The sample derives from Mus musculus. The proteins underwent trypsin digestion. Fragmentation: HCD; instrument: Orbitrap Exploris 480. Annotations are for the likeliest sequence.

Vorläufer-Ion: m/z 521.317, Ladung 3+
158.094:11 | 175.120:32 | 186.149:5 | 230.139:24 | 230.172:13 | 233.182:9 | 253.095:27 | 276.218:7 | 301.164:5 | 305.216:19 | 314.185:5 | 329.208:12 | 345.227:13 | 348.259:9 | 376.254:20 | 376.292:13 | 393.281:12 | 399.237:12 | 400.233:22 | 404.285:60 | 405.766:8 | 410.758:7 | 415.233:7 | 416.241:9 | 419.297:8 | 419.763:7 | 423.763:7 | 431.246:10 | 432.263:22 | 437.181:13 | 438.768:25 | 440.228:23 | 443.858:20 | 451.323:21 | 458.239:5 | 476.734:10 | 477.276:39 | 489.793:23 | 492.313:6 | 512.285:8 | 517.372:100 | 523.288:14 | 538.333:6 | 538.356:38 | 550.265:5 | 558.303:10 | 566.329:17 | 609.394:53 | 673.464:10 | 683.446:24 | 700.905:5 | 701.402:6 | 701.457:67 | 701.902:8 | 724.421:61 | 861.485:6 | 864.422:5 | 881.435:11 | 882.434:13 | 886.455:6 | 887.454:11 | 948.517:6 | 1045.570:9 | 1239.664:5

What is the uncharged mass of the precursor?
It comes to 1560.929 Da, via (m/z − 1.00728) × 3.

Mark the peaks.
517.372	b2
701.457	b4
724.421	y4
404.285	b1
609.394	y3
477.276	b6++
538.356	y2
253.095	int(HD)
683.446	b4-H2O
451.323	y1
305.216	tag ion
523.288	y7++
437.181	int(PSHD)
376.292	a1
673.464	a4
431.246	y5++
1045.570	y7
410.758	b5-H2O++
419.763	b5++
861.485	y5
948.517	y6

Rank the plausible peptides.
(+304.21)-VLPSHDASK(+304.21)
Posterior probability: 99%

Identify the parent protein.
Filamin-C (Flnc, Q8VHX6), residues 1534 to 1542.

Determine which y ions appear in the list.
y1, y2, y3, y4, y5, y6 and y7.

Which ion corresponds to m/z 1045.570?
m/z 1045.570: y7, the last 7 residues (PSHDASK), charge 1+.